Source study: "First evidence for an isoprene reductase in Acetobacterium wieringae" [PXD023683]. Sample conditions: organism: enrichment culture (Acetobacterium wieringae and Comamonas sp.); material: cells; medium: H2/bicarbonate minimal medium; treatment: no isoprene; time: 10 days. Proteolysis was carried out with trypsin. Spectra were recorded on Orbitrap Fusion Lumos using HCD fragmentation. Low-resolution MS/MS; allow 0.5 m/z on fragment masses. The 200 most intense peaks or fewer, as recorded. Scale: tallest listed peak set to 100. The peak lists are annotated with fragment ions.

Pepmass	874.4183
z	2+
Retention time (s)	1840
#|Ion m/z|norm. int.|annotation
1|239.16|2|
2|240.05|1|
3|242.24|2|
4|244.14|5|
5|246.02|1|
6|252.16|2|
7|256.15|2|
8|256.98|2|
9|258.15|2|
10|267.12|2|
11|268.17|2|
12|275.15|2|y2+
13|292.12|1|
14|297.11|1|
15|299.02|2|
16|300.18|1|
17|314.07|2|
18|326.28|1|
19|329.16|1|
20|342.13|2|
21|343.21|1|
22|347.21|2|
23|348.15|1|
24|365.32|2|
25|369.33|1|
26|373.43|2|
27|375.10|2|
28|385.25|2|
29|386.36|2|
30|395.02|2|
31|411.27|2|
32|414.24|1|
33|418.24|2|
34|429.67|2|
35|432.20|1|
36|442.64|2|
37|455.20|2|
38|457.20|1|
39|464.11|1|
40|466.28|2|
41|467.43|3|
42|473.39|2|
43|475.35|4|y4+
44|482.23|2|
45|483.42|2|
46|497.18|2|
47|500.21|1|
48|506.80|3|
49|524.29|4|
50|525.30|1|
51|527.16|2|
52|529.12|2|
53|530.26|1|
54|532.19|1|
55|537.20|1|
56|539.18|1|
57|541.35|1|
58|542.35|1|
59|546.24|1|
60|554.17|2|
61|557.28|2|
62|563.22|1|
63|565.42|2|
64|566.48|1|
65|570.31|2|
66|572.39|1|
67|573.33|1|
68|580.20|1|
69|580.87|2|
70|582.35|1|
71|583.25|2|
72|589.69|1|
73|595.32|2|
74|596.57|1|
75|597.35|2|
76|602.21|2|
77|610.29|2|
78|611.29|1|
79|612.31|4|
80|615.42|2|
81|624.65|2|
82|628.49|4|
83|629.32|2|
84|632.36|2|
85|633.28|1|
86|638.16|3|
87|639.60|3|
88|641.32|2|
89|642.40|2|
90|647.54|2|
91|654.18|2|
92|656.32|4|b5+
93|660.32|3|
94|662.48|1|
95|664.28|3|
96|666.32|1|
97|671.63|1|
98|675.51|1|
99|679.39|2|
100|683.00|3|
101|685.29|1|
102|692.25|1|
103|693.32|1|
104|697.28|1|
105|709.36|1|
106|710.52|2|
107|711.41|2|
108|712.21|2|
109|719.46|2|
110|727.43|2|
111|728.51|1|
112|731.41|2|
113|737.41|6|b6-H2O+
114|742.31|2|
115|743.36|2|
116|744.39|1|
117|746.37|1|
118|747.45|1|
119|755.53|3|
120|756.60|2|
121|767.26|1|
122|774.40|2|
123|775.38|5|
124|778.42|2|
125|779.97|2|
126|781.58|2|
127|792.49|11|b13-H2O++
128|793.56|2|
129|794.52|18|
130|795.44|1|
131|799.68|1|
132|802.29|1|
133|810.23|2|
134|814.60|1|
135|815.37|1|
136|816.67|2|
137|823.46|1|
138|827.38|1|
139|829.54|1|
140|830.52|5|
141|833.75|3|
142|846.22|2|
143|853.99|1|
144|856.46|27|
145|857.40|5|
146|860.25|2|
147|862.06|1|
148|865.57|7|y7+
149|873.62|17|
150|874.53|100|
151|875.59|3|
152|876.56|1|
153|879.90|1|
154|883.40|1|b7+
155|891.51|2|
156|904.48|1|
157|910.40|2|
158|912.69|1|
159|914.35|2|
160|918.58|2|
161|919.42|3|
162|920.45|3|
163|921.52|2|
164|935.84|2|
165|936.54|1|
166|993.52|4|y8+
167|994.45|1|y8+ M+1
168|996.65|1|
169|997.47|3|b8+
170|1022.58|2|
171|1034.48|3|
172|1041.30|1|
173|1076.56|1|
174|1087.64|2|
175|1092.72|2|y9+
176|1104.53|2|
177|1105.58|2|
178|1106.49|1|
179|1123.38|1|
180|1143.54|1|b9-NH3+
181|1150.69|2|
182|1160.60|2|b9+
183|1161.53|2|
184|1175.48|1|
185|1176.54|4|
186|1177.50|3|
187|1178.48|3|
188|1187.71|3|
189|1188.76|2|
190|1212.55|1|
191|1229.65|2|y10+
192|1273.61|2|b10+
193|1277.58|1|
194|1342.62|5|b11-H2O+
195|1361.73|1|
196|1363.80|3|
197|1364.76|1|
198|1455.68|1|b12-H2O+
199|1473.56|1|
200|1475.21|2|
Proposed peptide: EEMEHVQNYLSIQK
Probability correct: 99%
Modified residues: none
Molecular formula: C75H118N20O26S
Monoisotopic mass: 1746.8247 Da
Share of listed intensity explained: 10%
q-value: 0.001